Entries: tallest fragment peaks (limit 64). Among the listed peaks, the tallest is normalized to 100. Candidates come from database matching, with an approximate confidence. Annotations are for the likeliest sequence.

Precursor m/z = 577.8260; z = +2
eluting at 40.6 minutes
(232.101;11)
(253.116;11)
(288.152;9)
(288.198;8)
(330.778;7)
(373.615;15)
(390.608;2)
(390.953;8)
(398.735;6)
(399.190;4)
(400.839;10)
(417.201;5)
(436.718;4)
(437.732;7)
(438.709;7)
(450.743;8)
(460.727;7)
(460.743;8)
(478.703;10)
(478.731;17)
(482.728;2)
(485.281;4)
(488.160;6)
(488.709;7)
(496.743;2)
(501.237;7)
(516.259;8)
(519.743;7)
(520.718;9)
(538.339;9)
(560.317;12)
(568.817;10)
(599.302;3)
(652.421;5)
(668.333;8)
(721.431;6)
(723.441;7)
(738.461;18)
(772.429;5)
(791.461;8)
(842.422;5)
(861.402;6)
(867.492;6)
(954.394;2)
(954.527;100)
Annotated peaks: 288.198: y2+ +LR | 538.339: y4+ +LH | 738.461: y6+ +SL | 867.492: y7+ +E | 954.527: y8+ +S | 288.152: b3+ +TVS | 417.201: b4+ +E | 721.431: y6-NH3+ | 399.190: b4-H2O+ | 599.302: b6-H2O+ | 568.817: prec-H2O++
Rank 1: TVSESLLHLR (firm, 99%)
Elemental formula: C50H87N15O16
Error: -7.0 ppm
Explained intensity: 42%
Cleavages seen: 5 of 9
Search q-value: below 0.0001
Protein match: 1-acyl-sn-glycerol-3-phosphate acyltransferase delta (AGPAT4, Q5E9R2)
Neutral mass: 1153.637 Da
Order not shown by the fragments: T1-V2, S5-L6, L7-H8, L9-R10

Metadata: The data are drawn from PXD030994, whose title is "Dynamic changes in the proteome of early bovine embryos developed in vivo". The sample was obtained from Bos taurus. Experimental condition: strain: Holstein (donor dams); material: pooled embryos; setting: developed in vivo; time: blastocyst. Enzymatic digestion was performed using trypsin. Tandem mass spectra were obtained on timsTOF Pro.